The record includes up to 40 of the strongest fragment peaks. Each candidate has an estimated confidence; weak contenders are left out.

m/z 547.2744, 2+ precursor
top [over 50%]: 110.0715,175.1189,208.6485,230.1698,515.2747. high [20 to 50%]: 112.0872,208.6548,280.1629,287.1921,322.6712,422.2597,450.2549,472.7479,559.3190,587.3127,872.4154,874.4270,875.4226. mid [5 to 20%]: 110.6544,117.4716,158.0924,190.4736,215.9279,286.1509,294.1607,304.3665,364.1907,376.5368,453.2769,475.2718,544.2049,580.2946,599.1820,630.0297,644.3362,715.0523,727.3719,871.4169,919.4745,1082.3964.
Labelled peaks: 515.2747 p-CH4SO++, 110.0715 imm H, 230.1698 tag ion, 175.1189 y1+, 422.2597 a2+, 559.3190 a3+, 322.6712 b4++, 450.2549 b2+, 112.0872 imm R-NH3, 587.3127 b3+, 287.1921 b1+, 644.3362 b4+, 158.0924 y1-NH3+, 286.1509 y2-NH3+, 727.3719 b5-CH4SO+, 580.2946 y5-CH4SO+
What it could be:
1. (+229.16)-GYHGM(+15.99)QR - firm, 98%
PTMs: a TMT 6/10/11-plex tag on the N-terminus and oxidation on M5
Monoisotopic mass: 1092.5338 Da
Precursor error: +0.5 ppm
Explained intensity: 53%
Bond coverage: 5 of 6
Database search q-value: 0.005
Protein's organism: Homo sapiens
Observed mass: 1092.534 Da
Order taken from the database: M5-Q6

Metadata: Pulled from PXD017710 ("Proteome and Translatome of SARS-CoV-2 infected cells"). The sample under study is from Homo sapiens. Sample conditions: run type: fraction series; material: cells; fraction: 3. Digest: trypsin. MS/MS on Q Exactive HF, fragmentation by HCD.